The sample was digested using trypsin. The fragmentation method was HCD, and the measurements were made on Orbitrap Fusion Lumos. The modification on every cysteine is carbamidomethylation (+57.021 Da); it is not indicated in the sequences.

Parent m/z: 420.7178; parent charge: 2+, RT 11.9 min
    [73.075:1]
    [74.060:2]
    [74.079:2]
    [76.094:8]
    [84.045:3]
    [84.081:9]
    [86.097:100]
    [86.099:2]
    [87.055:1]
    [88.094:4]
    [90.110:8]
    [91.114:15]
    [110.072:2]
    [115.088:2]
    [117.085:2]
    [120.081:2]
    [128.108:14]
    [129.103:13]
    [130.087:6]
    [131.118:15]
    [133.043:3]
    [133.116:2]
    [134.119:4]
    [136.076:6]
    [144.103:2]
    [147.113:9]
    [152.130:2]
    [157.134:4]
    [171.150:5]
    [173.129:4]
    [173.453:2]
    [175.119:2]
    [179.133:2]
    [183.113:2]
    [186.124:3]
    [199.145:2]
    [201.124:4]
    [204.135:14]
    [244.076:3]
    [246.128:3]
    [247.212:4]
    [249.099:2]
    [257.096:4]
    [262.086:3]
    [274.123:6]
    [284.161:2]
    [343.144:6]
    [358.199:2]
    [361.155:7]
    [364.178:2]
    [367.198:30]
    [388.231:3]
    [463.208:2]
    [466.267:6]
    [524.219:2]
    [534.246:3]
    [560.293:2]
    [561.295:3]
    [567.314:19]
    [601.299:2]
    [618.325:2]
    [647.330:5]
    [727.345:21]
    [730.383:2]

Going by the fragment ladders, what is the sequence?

With a charge of 2+, the precursor at m/z 420.7178 amounts to 839.421 Da as a neutral molecule.

The y ions, taken from the C-terminus, build up from water plus a proton (19.018):
y1 147.113: +128.095 = K
y2 204.135: +57.022 = G
y3 367.198: +163.063 = Y
y4 466.267: +99.069 = V
y5 567.314: +101.047 = T
y6 727.345: +160.031 = C(+57.02)
From: last y ion; to: whole peptide (MH+); difference: 113.08 = L/I

The matched peptide reads ICTVYGK and has a calculated mass of 839.421 Da. The ladders do not distinguish L from I.

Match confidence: near certain
Peak labels: 86.097: immonium L/I, 367.198: y3+, 727.345: y6+, 567.314: y5+, 204.135: y2+, 129.103: y1-H2O+, 147.113: y1+, 84.081: immonium K-NH3, 361.155: CTV internal, 466.267: y4+, 274.123: b2+, 343.144: CTV-H2O internal, 136.076: immonium Y, 130.087: y1-NH3+, 201.124: TV internal, 173.129: TV-CO internal, 133.043: immonium C(cam), 246.128: a2+, 262.086: CT internal, 244.076: CT-H2O internal, 186.124: y2-H2O+, 183.113: TV-H2O internal, 284.161: y5++, 364.178: y6++, 74.060: immonium T, 524.219: CTVY internal